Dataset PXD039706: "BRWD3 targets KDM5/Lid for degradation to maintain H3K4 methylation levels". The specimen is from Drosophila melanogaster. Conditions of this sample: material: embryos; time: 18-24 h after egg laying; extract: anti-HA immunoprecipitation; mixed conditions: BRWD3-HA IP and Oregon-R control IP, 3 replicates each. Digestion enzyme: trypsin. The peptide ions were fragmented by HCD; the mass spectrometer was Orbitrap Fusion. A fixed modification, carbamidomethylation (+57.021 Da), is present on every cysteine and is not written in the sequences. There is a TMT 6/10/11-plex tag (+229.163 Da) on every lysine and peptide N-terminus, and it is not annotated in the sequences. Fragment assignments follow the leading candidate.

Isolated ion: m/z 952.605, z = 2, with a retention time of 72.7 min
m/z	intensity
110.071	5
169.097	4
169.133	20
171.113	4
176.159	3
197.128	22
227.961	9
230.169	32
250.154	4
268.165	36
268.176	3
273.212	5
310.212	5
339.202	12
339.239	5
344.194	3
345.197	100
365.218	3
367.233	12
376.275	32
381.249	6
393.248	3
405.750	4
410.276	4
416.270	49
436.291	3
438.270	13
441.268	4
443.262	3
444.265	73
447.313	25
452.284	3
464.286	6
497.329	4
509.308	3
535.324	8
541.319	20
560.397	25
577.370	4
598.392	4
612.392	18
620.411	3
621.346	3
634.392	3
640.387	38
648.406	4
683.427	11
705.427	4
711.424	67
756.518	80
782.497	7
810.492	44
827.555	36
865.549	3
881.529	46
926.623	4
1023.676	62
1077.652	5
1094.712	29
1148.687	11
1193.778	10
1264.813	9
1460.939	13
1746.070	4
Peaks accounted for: y1 +K (376.275) | y2 +A (447.313) | y3 +L (560.397) | y5 +PV (756.518) | y6 +A (827.555) | y7 +V (926.623) | y8 +P (1023.676) | y9 +A (1094.712) | y10 +V (1193.778) | y11 +A (1264.813) | y13 +PV (1460.939) | b1 +D (345.197) | b2 +V (444.265) | b3 +P (541.319) | b4 +V (640.387) | b5 +A (711.424) | b6 +V (810.492) | b7 +A (881.529) | b9 +PV (1077.652) | b10 +A (1148.687) | a2 (416.270) | a4 (612.392) | a5 (683.427) | a6 (782.497) | internal-AP (169.097) | internal-VP-CO (169.133) | internal-VA (171.113) | internal-VP (197.128) | internal-PVA (268.165) | internal-PVL (310.212) | internal-AVAP (339.202) | internal-PVAP (365.218) | internal-VPVA (367.233) | internal-APVL (381.249) | internal-PVAVA (438.270) | internal-PVAPV (464.286) | internal-PVAVAP (535.324) | internal-PVAPVL (577.370) | tag ion (230.169)
Top hit: DVPVAVAPVAPVLAK 99%
Theoretical neutral mass: 1903.1912 Da
Explained intensity: 91%
Backbone bonds with an ion: 13 of 14
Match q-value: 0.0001
Order taken from the database: P11-V12